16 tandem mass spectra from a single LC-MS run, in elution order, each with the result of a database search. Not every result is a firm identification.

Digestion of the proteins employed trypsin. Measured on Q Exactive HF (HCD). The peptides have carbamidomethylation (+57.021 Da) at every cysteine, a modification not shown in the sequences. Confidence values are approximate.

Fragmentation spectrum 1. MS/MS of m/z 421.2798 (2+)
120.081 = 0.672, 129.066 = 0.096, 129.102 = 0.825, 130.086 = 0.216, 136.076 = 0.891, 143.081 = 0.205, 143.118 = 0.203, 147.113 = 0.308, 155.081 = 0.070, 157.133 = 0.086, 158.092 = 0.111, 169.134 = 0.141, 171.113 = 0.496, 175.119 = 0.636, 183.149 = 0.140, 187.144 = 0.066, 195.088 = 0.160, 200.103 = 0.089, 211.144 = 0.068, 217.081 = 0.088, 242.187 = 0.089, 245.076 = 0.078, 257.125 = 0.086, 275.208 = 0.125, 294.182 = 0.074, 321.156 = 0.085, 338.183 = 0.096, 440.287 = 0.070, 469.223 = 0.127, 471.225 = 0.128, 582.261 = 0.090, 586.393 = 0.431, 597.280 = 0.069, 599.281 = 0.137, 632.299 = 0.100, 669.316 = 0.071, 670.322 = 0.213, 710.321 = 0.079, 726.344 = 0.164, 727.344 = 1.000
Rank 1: AALPTLKK
Reliability: strong, 90%
Mods: none
Backbone bonds with an ion: 4 of 7
Measured neutral mass: 840.545 Da
Peak annotations:
129.102: y1-H2O
130.086: y1-NH3
143.081: b2
147.113: y1
275.208: y2
586.393: y5

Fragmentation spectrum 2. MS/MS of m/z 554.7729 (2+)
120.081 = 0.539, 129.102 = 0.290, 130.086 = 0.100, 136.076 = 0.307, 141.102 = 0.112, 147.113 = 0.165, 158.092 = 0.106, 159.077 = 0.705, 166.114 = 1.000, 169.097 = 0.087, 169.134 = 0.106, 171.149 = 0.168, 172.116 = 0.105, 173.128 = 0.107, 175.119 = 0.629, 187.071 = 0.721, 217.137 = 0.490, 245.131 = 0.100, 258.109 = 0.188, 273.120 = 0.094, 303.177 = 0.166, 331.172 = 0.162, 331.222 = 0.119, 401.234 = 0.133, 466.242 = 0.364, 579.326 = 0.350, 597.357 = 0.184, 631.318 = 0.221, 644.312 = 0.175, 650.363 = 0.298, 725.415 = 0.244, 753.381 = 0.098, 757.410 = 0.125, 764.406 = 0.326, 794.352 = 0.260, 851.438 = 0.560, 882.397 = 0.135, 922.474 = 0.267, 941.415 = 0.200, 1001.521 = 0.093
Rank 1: DAASNALYGAR
Reliability: very strong, 99%
Mods: none
Backbone bonds with an ion: 8 of 10
Measured neutral mass: 1107.531 Da
Peak annotations:
136.076: imm(Y)
158.092: y1-NH3
159.077: a2
175.119: y1
187.071: b2
258.109: b3
273.120: int(ASN)
303.177: y3
466.242: y4
579.326: y5
650.363: y6
764.406: y7
851.438: y8
922.474: y9

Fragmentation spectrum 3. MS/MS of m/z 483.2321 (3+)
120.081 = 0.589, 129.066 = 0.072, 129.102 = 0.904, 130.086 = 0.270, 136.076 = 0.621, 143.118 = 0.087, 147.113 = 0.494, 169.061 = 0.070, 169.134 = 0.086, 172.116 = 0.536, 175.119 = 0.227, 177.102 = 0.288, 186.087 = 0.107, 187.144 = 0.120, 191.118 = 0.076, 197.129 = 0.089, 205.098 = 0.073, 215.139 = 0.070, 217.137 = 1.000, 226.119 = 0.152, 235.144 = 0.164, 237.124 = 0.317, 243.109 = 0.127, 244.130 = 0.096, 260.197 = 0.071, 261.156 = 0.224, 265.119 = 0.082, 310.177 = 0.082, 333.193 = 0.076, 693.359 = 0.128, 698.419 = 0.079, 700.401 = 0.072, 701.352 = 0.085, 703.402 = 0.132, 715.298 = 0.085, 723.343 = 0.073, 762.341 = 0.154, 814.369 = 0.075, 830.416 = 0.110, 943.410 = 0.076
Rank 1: MIGQGMHGFVENK
Reliability: strong, 90%
Mods: none
Backbone bonds with an ion: 4 of 12
Measured neutral mass: 1446.674 Da
Peak annotations:
120.081: imm(F)
129.102: y1-H2O
130.086: y1-NH3
147.113: y1
217.137: a2
243.109: int(GQG)
244.130: y2-NH3
261.156: y2
693.359: y6
830.416: y7

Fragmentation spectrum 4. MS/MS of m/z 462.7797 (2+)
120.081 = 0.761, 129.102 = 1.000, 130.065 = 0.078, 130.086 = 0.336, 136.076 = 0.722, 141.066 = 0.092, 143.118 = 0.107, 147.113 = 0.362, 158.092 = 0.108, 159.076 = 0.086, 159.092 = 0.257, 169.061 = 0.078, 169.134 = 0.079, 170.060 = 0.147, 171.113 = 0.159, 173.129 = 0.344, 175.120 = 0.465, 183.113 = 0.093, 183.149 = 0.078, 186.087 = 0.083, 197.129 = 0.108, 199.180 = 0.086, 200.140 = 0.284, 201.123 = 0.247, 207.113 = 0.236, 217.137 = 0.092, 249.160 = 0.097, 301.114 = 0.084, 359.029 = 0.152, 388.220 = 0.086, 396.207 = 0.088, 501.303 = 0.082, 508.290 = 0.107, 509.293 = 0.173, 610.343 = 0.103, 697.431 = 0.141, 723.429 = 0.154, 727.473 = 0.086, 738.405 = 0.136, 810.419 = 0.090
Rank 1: NIPVIGPSK
Reliability: very strong, 98%
Mods: none
Backbone bonds with an ion: 4 of 8
Measured neutral mass: 923.545 Da
Peak annotations:
129.102: y1-H2O
130.086: y1-NH3
147.113: y1
200.140: a2
388.220: y4
501.303: y5
697.431: y7

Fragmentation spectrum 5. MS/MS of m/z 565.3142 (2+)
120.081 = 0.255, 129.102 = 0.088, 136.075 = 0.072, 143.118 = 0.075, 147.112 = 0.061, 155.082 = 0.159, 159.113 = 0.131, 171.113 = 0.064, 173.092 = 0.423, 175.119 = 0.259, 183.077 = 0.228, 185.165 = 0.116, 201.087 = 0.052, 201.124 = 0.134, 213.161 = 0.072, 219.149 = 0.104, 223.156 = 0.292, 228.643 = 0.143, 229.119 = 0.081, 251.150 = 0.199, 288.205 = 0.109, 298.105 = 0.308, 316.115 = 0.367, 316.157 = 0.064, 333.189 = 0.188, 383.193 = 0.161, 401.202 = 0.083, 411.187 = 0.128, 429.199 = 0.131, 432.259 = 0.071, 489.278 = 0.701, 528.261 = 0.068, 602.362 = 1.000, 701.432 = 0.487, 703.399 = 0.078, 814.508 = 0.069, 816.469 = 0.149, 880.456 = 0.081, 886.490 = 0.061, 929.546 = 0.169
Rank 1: EADLVIGVGTR
Reliability: very strong, 99%
Mods: none
Backbone bonds with an ion: 8 of 10
Measured neutral mass: 1128.614 Da
Peak annotations:
143.118: int(IG-CO)
171.113: int(IG)
173.092: a2
175.119: y1
183.077: b2-H2O
185.165: int(LV-CO)
201.087: b2
201.124: int(DL-CO)
213.161: int(LV)
229.119: int(DL)
298.105: b3-H2O
316.115: b3
333.189: y3
401.202: a4
411.187: b4-H2O
429.199: b4
432.259: y4
489.278: y5
602.362: y6
701.432: y7
929.546: y9

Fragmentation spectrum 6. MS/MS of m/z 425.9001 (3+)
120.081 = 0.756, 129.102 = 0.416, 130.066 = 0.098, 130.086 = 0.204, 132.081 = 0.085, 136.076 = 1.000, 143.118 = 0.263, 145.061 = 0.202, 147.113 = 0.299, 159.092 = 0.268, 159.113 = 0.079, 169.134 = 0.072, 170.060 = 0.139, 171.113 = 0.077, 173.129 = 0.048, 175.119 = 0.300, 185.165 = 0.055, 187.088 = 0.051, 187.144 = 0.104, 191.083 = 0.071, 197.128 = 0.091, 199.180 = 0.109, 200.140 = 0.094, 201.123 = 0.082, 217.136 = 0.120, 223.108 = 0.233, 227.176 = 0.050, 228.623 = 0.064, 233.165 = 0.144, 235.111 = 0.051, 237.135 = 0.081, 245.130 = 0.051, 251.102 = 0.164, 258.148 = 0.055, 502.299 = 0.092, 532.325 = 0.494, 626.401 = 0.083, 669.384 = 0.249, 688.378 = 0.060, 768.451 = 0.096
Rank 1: SGISYVHPFLR
Reliability: very strong, 99%
Mods: none
Backbone bonds with an ion: 6 of 10
Measured neutral mass: 1274.678 Da
Peak annotations:
120.081: imm(F)
136.076: imm(Y)
143.118: int(GI-CO)
145.061: b2
171.113: int(GI)
173.129: int(IS-CO)
175.119: y1
201.123: int(IS)
217.136: int(PF-CO)
223.108: int(SY-CO)
237.135: int(VH)
245.130: int(PF)
251.102: int(SY)
258.148: b3
532.325: y4
669.384: y5
768.451: y6

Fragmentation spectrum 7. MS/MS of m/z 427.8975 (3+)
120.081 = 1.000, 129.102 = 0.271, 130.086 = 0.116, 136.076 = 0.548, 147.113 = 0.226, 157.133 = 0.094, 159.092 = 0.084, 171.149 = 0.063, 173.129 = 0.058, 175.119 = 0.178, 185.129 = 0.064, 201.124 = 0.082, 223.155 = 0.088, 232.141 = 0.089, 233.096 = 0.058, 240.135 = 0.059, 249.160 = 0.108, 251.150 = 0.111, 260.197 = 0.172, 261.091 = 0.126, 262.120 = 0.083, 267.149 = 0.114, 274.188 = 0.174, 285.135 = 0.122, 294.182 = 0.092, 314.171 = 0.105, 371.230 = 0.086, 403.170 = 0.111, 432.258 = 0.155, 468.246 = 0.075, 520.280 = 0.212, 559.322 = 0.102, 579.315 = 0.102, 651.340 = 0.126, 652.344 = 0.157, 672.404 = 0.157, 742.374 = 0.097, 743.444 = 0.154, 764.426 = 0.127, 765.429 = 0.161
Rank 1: EKLDYIMELK
Reliability: strong, 90%
Mods: none
Backbone bonds with an ion: 4 of 9
Measured neutral mass: 1280.671 Da
Peak annotations:
129.102: y1-H2O
130.086: y1-NH3
136.076: imm(Y)
147.113: y1
240.135: b2-H2O
260.197: y2
371.230: b3
468.246: b4-H2O
520.280: y4

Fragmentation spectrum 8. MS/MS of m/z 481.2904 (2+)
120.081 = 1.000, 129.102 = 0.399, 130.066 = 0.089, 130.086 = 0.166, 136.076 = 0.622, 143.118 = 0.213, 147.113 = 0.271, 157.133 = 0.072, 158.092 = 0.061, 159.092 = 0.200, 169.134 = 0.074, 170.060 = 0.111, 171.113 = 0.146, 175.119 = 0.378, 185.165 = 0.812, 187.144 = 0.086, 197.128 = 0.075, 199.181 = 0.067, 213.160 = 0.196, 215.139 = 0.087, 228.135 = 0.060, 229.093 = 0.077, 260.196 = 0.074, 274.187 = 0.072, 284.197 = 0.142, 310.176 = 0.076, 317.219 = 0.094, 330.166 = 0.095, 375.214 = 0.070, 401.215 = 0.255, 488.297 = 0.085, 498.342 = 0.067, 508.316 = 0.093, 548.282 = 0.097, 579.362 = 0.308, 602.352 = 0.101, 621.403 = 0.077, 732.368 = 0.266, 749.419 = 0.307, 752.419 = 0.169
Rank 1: VIFGVEGLK
Reliability: very strong, 99%
Mods: none
Backbone bonds with an ion: 5 of 8
Measured neutral mass: 960.566 Da
Peak annotations:
120.081: imm(F)
129.102: y1-H2O
130.086: y1-NH3
143.118: int(GL-CO)
147.113: y1
171.113: int(GL)
185.165: a2
213.160: b2
260.196: y2
317.219: y3
375.214: y7^2
602.352: y6
749.419: y7

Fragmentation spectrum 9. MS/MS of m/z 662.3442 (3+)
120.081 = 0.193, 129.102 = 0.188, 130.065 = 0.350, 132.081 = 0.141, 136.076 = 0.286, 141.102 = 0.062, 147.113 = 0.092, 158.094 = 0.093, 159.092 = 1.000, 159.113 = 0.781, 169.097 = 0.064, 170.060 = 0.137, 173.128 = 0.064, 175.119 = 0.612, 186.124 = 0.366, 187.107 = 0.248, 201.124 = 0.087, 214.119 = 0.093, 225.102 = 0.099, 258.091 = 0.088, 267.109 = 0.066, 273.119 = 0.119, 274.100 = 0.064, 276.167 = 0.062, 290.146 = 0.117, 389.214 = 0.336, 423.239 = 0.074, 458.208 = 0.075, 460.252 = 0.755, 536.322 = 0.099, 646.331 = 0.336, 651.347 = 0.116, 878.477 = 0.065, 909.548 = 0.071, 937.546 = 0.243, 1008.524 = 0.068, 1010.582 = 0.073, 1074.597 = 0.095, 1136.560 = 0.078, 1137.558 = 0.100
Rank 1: NVPCTVIEAGPCVVTQIK
Reliability: weak, 60%
Measured neutral mass: 1984.011 Da
Peak annotations:
129.102: y1-H2O
147.113: y1
186.124: a2
214.119: b2
Likely co-fragmented peptide: GDTVVRPVLHEFYSDEGTWAVDR/4 at m/z 662.82, with y1 175.119, y2 290.146, y3 389.214, y4 460.252, y5 646.331, b9 937.546

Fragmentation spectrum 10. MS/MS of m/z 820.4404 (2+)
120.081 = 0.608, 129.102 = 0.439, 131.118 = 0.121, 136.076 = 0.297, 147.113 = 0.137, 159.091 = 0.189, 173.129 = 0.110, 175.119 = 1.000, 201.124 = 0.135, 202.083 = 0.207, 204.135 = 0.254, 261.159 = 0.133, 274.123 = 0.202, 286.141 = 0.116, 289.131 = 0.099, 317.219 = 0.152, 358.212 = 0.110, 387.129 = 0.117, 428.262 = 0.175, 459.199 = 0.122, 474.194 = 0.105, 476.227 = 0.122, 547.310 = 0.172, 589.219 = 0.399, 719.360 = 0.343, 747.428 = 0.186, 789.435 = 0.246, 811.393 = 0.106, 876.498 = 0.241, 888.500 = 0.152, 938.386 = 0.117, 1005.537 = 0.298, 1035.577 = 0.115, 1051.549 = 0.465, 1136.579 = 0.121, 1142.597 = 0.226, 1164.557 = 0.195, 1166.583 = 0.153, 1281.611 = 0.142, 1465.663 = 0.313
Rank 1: IDGVLHEFSTIPGVR
Reliability: strong, 90%
Mods: none
Backbone bonds with an ion: 6 of 14
Measured neutral mass: 1638.866 Da
Peak annotations:
120.081: imm(F)
175.119: y1
201.124: a2
286.141: b3
428.262: y4
876.498: y8
1005.537: y9
1142.597: y10
Likely co-fragmented peptide: SDRDDYVSIIWDR/2 at m/z 820.39, with b4 474.194, y3 476.227, b5 589.219, y7 888.500, b8 938.386, b10 1164.557, y9 1166.583, y10 1281.611, b12 1465.663

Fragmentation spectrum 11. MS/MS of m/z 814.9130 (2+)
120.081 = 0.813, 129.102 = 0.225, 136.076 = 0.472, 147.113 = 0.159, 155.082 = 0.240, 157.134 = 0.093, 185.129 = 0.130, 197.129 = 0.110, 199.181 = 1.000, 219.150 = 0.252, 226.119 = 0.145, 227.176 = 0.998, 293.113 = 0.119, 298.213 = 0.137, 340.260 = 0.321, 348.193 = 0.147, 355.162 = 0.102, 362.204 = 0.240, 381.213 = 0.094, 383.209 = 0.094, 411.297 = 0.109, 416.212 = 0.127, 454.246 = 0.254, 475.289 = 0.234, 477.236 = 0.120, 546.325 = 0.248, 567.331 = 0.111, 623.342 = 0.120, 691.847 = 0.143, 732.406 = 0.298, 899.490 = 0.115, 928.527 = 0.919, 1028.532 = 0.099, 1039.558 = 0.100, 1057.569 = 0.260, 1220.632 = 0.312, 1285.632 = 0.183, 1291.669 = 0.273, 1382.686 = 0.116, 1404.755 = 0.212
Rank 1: FVPGAEEYIIESFK
Reliability: moderate, 65%
Other candidates: FVPGAEEYILESFK [very weak, 30%]
The I/L forms fit the peaks equally well.
Measured neutral mass: 1627.811 Da
Peak annotations, assuming the first:
120.081: imm(F)
129.102: y1-H2O
136.076: imm(Y)
147.113: y1
219.150: a2
226.119: int(PGA)
355.162: int(PGAE)
381.213: y3
383.209: b4-H2O
454.246: b5-H2O
477.236: int(IESF)
623.342: y5
691.847: y12^2
899.490: y7
1028.532: y8
1285.632: y11
1382.686: y12

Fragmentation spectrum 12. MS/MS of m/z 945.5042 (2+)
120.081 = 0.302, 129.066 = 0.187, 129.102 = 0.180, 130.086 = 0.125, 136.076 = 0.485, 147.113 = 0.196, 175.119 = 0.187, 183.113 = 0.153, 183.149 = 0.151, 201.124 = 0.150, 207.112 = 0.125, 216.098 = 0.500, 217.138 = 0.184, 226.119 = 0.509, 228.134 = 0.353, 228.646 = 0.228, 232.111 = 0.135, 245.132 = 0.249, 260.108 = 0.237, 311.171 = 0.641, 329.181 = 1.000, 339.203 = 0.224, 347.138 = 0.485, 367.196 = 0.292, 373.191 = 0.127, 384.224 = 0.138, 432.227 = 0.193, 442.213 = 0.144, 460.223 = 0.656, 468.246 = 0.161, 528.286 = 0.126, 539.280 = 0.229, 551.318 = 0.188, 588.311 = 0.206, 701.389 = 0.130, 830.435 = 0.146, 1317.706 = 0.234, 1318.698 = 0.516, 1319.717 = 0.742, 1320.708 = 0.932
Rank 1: LSQMLPQLEALDAIGYK
Reliability: strong, 90%
Mods: none
Backbone bonds with an ion: 7 of 16
Measured neutral mass: 1888.994 Da
Peak annotations:
129.102: y1-H2O
130.086: y1-NH3
136.076: imm(Y)
147.113: y1
183.113: b2-H2O
201.124: b2
311.171: b3-H2O
329.181: b3
339.203: int(LPQ)
347.138: int(SQM)
367.196: y3
373.191: int(QML)
432.227: a4
442.213: b4-H2O
460.223: b4
468.246: int(PQLE)
539.280: int(PQLEA)
551.318: y5
1317.706: y12

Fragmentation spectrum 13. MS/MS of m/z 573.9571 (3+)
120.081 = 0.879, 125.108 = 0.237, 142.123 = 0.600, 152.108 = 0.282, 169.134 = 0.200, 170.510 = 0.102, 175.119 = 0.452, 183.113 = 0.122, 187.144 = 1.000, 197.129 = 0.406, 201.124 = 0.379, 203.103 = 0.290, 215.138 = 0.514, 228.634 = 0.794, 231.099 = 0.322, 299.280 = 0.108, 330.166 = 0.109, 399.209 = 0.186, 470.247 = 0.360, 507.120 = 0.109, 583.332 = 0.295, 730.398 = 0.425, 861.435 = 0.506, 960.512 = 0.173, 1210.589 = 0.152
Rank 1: LTEVADMVMFLASHR
Reliability: very strong, 99%
Mods: none
Backbone bonds with an ion: 8 of 14
Measured neutral mass: 1718.849 Da
Peak annotations:
120.081: imm(F)
175.119: y1
187.144: a2
197.129: b2-H2O
203.103: int(TE-CO)
215.138: b2
231.099: int(TE)
330.166: int(TEV)
399.209: y3
470.247: y4
583.332: y5
730.398: y6
861.435: y7
960.512: y8

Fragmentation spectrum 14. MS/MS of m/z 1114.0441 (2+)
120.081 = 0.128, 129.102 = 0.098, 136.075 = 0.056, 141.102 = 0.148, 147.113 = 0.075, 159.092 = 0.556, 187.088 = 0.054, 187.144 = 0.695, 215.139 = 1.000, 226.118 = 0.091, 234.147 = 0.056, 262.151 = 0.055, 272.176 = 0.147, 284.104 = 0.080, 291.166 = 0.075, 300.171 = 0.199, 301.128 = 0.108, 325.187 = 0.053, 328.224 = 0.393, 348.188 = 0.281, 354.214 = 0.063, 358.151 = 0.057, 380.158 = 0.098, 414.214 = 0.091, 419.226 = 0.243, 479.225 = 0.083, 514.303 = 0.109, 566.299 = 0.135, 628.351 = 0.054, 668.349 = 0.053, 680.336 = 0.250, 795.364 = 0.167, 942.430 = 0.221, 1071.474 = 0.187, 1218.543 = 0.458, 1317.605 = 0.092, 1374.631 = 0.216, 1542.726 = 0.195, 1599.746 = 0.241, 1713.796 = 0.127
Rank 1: TILWNGPAGVFEFDNFAGGSK
Reliability: very strong, 99%
Mods: none
Backbone bonds with an ion: 18 of 20
Measured neutral mass: 2226.074 Da
Peak annotations:
120.081: imm(F)
129.102: y1-H2O
147.113: y1
159.092: imm(W)
187.144: a2
215.139: b2
226.118: int(GPA)
234.147: y2
272.176: int(LW-CO)
291.166: y3
300.171: int(LW)
301.128: int(WN)
325.187: int(PAGV)
328.224: b3
348.188: y4
358.151: int(WNG)
414.214: int(LWN)
419.226: y5
514.303: b4
566.299: y6
628.351: b5
680.336: y7
795.364: y8
942.430: y9
1071.474: y10
1218.543: y11
1317.605: y12
1374.631: y13
1542.726: y15
1599.746: y16
1713.796: y17

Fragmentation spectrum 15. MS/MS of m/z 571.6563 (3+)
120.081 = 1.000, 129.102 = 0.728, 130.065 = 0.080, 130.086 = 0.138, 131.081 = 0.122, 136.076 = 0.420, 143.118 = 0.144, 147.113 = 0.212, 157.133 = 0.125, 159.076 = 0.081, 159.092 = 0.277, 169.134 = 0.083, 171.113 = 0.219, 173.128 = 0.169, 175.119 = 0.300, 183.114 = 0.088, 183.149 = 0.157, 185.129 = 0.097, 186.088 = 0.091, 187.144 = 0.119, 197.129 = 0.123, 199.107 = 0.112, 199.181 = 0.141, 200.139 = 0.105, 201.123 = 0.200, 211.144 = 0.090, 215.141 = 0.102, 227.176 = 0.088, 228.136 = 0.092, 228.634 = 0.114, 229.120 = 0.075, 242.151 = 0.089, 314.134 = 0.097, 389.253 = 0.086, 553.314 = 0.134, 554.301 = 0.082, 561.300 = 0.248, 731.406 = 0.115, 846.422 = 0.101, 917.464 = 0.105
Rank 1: SALGIGALLADGLGDTIR
Reliability: strong, 90%
Mods: none
Backbone bonds with an ion: 7 of 17
Measured neutral mass: 1711.947 Da
Peak annotations:
131.081: a2
159.076: b2
175.119: y1
389.253: y3
561.300: y5
731.406: y7
846.422: y8
917.464: y9

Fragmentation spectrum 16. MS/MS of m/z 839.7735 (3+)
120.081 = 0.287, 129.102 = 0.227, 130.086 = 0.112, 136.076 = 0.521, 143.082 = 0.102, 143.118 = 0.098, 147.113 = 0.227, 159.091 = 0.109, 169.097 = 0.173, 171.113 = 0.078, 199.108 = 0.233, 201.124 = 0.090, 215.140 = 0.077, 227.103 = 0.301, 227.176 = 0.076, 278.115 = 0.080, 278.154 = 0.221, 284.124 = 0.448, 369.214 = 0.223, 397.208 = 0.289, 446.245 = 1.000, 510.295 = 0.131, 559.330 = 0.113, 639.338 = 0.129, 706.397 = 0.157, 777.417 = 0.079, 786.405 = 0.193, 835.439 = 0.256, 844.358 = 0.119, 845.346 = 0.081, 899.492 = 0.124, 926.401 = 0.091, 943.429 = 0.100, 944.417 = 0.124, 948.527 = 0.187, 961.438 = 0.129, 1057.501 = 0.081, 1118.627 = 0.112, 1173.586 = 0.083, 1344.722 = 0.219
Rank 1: AADGNNFGTVLIPEGLIEFIPAMK
Reliability: moderate, 80%
Other candidates: AADGNNFGTLVIPEGLIEFIPAMK [very weak, 10%]
These differ by one swap of neighbours.
Measured neutral mass: 2516.299 Da
Peak annotations, assuming the first:
120.081: imm(F)
129.102: y1-H2O
130.086: y1-NH3
143.082: b2
143.118: int(GL-CO)
147.113: y1
169.097: int(PA)
171.113: int(GL)
199.108: int(PE-CO)
201.124: int(TV)
227.103: int(PE)
227.176: int(LI)
278.154: y2
284.124: int(PEG)
397.208: int(IPEG)
446.245: y4
510.295: int(PEGLI)
559.330: y5
639.338: int(PEGLIE)
706.397: y6
835.439: y7
948.527: y8
1118.627: y10
1173.586: b12
1344.722: y12